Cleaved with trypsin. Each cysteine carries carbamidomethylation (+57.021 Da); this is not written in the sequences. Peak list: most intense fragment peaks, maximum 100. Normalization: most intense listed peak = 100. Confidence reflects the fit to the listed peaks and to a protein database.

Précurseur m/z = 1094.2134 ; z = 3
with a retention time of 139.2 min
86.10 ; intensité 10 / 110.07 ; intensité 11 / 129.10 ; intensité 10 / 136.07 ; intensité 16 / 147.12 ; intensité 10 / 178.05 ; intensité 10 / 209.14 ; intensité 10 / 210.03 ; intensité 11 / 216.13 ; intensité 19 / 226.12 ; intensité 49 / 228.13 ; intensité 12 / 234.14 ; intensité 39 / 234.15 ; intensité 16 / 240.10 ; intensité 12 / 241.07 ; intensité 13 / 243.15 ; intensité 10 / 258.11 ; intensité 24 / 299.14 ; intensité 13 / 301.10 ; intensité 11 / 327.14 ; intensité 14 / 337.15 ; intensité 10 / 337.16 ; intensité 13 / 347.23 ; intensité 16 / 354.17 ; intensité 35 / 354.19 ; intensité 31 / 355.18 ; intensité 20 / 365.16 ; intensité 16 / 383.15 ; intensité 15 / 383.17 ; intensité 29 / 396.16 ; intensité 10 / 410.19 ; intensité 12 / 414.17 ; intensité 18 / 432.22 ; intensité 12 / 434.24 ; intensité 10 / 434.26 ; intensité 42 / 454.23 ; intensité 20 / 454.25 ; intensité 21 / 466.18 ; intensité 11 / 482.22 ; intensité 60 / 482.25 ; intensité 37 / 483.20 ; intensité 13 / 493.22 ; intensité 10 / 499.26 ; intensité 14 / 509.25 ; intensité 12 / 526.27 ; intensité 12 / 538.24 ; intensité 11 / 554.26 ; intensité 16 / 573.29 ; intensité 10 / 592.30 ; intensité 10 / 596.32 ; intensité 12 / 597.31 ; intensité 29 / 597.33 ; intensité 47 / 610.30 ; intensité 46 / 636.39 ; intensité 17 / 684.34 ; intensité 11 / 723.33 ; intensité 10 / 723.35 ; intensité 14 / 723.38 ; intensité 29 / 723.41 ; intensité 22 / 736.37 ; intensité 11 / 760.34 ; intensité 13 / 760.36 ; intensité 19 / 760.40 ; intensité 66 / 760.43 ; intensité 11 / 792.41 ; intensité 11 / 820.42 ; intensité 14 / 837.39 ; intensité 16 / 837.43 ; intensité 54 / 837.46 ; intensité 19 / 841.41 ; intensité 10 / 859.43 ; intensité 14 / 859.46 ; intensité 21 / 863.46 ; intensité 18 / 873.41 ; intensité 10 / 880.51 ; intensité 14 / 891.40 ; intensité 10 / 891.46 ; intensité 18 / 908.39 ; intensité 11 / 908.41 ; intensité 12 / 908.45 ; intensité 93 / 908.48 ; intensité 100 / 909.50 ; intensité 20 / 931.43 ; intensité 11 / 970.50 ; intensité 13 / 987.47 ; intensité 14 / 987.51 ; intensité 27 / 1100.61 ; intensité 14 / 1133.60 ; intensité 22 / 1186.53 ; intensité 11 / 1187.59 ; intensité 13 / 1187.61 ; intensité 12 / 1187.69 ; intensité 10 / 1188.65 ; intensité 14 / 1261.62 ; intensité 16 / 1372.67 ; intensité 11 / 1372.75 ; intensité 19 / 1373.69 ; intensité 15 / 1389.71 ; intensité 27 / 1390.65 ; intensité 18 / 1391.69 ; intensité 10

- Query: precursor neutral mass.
  Taking the proton mass 1.00728 off the m/z and then multiplying by 3 gives 3279.618 Da.

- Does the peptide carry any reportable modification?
  No reportable modification.

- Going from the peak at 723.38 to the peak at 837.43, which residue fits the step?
  Gap 114.05: asparagine (N), residue mass 114.04.

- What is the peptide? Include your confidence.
  TGSHVQLNAPQQELSCGTGQSLQVYYSLSK
Match confidence: 99%
Not ruled out: none in contention

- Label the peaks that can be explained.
  86.10 (Imm-L/I) | 110.07 (Imm-H) | 129.10 (y1-H2O) | 136.07 (Imm-Y) | 147.12 (y1) | 216.13 (y2-H2O) | 226.12 (internal PQ) | 228.13 (internal VQ) | 234.14 (y2) | 240.10 (internal QE-H2O) | 258.11 (internal QE) | 299.14 (internal YY-CO) | 327.14 (internal YY) | 347.23 (y3) | 355.18 (a4) | 365.16 (b4-H2O) | 383.17 (b4) | 396.16 (internal YYS-H2O) | 410.19 (b8-H2O++) | 414.17 (internal YYS) | 434.26 (y4) | 454.25 (a5) | 482.22 (b5) | 554.26 (internal QVYY) | 592.30 (b6-H2O) | 596.32 (internal PQQEL) | 597.33 (y5) | 610.30 (b6) | 723.38 (b7) | 760.40 (y6) | 820.42 (b8-NH3) | 837.39 (y15-NH3++) | 837.43 (b8) | 859.46 (y7) | 891.46 (b9-NH3) | 908.45 (b9) | 970.50 (y8-NH3) | 987.51 (y8) | 1100.61 (y9) | 1133.60 (b11) | 1187.61 (y10) | 1261.62 (b12) | 1372.67 (y12) | 1373.69 (b13-NH3) | 1390.65 (b13) | 1391.69 (y25-NH3++)

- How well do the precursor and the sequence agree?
  Calculated m/z: 1094.2016; error: +10.8 ppm.

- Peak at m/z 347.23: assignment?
  Ion: y3. m/z: 347.23. Corresponds to the last 3 residues (LSK), charge 1+.